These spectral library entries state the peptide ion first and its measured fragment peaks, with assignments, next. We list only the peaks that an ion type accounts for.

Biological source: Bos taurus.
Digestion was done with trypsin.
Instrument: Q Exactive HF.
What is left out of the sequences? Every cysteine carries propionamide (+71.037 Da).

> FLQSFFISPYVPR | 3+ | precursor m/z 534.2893
120.081 92 immonium F
136.076 10 immonium Y
157.097 8 int(SP-CO)
173.129 4 int(IS-CO)
175.119 11 y1
185.092 5 int(SP)
201.124 7 int(IS)
207.112 7 int(SF-CO)
216.098 5 int(QS)
233.128 12 int(PY-CO)
233.164 21 a2
235.108 8 int(SF)
242.151 6 int(LQ)
255.145 17 y2-NH3
261.123 11 int(PY)
261.160 12 b2
272.171 23 y2
295.144 4 int(FF)
316.181 50 y5++
345.157 3 int(QSF-H2O)
348.152 5 int(SPY)
348.193 5 int(FIS)
359.697 8 y6++
360.193 6 int(PYV)
363.164 4 int(QSF)
364.165 8 int(SFF-H2O)
371.241 17 y3
382.173 14 int(SFF)
389.218 6 b3
408.228 3 int(FFI)
458.237 4 b4-H2O
605.306 8 b5-H2O
623.318 5 b5
631.354 100 y5
718.386 46 y6
752.376 3 b6-H2O
770.387 8 b6
831.470 7 y7
978.543 3 y8
Chance of being right: 0.99

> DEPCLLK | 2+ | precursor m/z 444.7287
70.066 61 immonium P
84.045 24 immonium E-H2O
84.081 28 immonium K-NH3
86.097 100 immonium L/I
88.040 11 a1
102.055 27 immonium E
129.102 39 y1-H2O
130.086 15 y1-NH3
147.112 32 y1
217.082 84 a2
245.077 22 b2
260.197 11 y2
322.694 49 y5++
373.282 6 y3
385.192 25 int(PCL)
547.326 10 y4
644.379 50 y5
Chance of being right: 0.98